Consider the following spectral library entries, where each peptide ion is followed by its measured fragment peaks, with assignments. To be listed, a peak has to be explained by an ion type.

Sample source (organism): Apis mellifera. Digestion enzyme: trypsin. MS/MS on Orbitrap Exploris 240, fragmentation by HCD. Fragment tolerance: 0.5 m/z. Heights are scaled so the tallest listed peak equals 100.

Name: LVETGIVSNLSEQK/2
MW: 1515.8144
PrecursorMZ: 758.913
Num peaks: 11
129.1 28 y1-H2O
147.2 25 y1
185.2 100 a2
195.2 17 b2-H2O
213.2 60 b2
275.2 17 y2
386.2 22 y3-H2O
491.3 28 y4
585.4 13 a6
805.5 37 y7
904.5 29 y8
Posterior probability: 0.99

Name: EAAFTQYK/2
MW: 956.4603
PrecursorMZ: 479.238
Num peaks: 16
102.2 24 a1
120.2 100 imm(F)
129.2 44 y1-H2O
136.1 50 imm(Y)
147.2 34 y1
173.2 49 a2
183.2 30 b2-H2O
201.2 28 b2
244.2 27 a3
272.2 14 b3
310.2 40 y2
421.3 17 y3-NH3
438.3 10 y3
539.4 32 y4
540.3 11 y4 isotope
686.5 16 y5
Posterior probability: 0.99

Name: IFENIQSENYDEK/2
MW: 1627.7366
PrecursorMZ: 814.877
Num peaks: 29
129.2 15 y1-H2O
136.1 13 imm(Y)
147.2 20 y1
233.2 100 a2
258.3 28 y2-H2O
261.2 57 b2
276.2 26 y2
373.2 10 y3-H2O or b3-NH3
390.3 18 b3
391.3 54 y3
392.3 10 y3 isotope
476.3 15 a4
504.3 24 b4
505.3 9 b4 isotope
554.3 28 y4
555.3 10 y4 isotope
651.3 8 y5-NH3
668.4 29 y5
669.4 9 y5 isotope
797.5 17 y6
884.4 45 y7
885.4 13 y7 isotope
995.5 35 y8-NH3
996.5 10 y8-NH3 isotope
1012.5 25 y8
1013.5 9 y8 isotope
1125.6 12 y9
1239.7 13 y10
1368.7 11 y11
Posterior probability: 0.99